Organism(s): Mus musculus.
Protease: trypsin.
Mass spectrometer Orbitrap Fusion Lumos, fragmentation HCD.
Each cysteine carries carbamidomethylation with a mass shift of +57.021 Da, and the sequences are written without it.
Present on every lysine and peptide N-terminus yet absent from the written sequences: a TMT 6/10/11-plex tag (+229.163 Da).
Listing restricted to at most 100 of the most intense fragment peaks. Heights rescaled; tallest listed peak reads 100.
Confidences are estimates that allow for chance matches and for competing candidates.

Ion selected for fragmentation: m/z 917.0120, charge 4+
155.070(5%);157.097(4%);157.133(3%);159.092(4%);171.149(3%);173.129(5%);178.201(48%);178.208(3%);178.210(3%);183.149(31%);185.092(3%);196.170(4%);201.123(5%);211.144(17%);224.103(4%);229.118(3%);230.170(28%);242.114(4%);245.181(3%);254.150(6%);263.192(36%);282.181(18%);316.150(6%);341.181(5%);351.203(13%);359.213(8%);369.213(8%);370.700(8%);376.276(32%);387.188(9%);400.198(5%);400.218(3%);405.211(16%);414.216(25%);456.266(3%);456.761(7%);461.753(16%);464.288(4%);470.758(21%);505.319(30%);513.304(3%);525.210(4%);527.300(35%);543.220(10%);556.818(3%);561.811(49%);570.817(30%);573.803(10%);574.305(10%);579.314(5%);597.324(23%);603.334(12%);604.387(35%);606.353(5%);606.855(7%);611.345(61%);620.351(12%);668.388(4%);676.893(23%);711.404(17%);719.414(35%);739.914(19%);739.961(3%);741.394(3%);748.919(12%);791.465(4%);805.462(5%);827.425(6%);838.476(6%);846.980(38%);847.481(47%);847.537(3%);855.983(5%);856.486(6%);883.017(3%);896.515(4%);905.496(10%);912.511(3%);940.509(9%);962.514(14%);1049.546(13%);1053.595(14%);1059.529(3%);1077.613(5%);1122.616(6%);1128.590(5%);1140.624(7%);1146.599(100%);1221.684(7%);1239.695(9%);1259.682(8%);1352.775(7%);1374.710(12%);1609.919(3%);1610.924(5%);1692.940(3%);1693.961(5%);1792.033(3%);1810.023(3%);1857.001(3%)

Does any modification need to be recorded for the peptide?
No modifications to list.

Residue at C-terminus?
K (lysine).

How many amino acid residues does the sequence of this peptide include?
Length: 30 residues.

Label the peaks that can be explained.
y1 +K at 376.276, y2 +E at 505.319, y3 +V at 604.387, y4 +D at 719.414, y5 +W at 905.496, y6 +G at 962.514, y7 +S at 1049.546, y8 +P at 1146.599, y8^2 at 573.803, y9 +I at 1259.682, y10 +D at 1374.710, b1 +E at 359.213, b2 +P at 456.266, b3 +F at 603.334, b4^2 +H at 370.700, b5 +S at 827.425, b5^2 at 414.216, b6 +I at 940.509, b6^2 at 470.758, b7 +L at 1053.595, b7^2 at 527.300, b8 +S at 1140.624, b8^2 at 570.817, b9 +V at 1239.695, b9^2 at 620.351, b10 +L at 1352.775, b10^2 at 676.893, b12^2 +SG at 748.919, b13 +L at 1609.919, b13^2 at 805.462, b14^2 +T at 855.983, b15 +V at 1810.023, y4-H2O^2 at 351.203, y8-H2O at 1128.590, b5-H2O^2 at 405.211, b6-H2O^2 at 461.753, b8-H2O at 1122.616, b8-H2O^2 at 561.811, b9-H2O at 1221.684, b9-H2O^2 at 611.345, b11-H2O^2 at 711.404, b12-H2O^2 at 739.914, b14-H2O at 1692.940, b14-H2O^2 at 846.980, b15-H2O at 1792.033, b15-H2O^2 at 896.515, precursor-H2O^4 at 912.511, internal PS-CO at 157.097, internal SI-CO at 173.129, internal PI-CO at 183.149, internal PS at 185.092, internal SI at 201.123, internal PI at 211.144, internal PSG-H2O at 224.103, internal ID at 229.118, internal PSG at 242.114, internal PIA at 282.181, internal SID at 316.150, internal PIAS at 369.213, internal ASID at 387.188, internal PSGWD at 543.220, internal PIASID at 597.324, imm(W) at 159.092, tag ion at 230.170, y8^2 M+1 at 574.305, b14-H2O^2 M+1 at 847.481, b14^2 M+1 at 856.486, b13 M+1 at 1610.924

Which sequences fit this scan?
{"EPFHSILSVLSGLTVPIASIDIPSGWDVEK": "secure, 99%"}